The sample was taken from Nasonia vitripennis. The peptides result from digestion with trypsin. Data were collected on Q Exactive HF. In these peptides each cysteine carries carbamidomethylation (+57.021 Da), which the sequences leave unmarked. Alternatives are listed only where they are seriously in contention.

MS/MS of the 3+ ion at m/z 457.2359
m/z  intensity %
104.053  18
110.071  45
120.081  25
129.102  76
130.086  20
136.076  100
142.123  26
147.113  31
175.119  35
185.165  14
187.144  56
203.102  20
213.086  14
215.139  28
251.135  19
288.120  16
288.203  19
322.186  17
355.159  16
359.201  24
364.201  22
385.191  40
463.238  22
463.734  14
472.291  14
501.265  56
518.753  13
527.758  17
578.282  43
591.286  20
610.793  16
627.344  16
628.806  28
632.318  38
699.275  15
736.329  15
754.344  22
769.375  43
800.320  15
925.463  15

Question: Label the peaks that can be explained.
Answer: y1 +R at 175.12 | y3 +SP at 359.20 | y4 +I at 472.29 | y5 +C at 632.32 | y6 +H at 769.38 | y6++ at 385.19 | y8 +GV at 925.46 | y8++ at 463.24 | y9++ +E at 527.76 | y10++ +T at 578.28 | y11++ +T at 628.81 | b2 +LT at 215.14 | y9-H2O++ at 518.75 | a2 at 187.14 | TT internal at 203.10 | TEG internal at 288.12 | imm. H at 110.07

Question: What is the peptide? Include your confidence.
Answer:
  LTTEGVHCISPR	0.99

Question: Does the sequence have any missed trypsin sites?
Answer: No missed sites.

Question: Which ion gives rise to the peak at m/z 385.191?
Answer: The peak at m/z 385.191 comes from y6++, that is, the last 6 residues (HCISPR), charge 2+.

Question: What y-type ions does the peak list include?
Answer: y1, y3, y4, y5, y6, y8, y9, y10 and y11.

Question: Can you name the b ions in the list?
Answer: b2.